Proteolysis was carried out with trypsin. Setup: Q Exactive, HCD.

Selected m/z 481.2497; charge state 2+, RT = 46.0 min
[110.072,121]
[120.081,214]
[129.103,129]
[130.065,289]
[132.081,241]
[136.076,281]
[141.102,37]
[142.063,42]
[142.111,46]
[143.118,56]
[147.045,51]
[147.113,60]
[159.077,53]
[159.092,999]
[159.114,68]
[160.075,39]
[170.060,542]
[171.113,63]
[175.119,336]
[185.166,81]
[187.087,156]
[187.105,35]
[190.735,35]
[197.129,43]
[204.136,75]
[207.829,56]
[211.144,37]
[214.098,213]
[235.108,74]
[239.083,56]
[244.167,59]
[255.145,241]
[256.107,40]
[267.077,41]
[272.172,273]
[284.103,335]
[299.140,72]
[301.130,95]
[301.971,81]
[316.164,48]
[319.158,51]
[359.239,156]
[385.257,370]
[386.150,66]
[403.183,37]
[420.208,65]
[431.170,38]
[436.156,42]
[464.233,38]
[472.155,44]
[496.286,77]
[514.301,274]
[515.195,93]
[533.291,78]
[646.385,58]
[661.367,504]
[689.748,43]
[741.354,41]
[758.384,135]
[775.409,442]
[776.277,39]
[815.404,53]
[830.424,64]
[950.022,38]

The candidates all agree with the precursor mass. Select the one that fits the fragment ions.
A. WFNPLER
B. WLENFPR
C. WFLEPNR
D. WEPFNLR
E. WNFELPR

Candidate E: WNFELPR.

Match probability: 99%
Assignments:
ion	m/z
Imm-F	120.081
Imm-W	159.092
y1	175.119
internal LP	211.144
y2-NH3	255.145
y2	272.172
b2-NH3	284.103
b2	301.130
y3	385.257
a3	420.208
b3-NH3	431.170
y4-H2O	496.286
y4	514.301
y5	661.367
y6-NH3	758.384
y6	775.409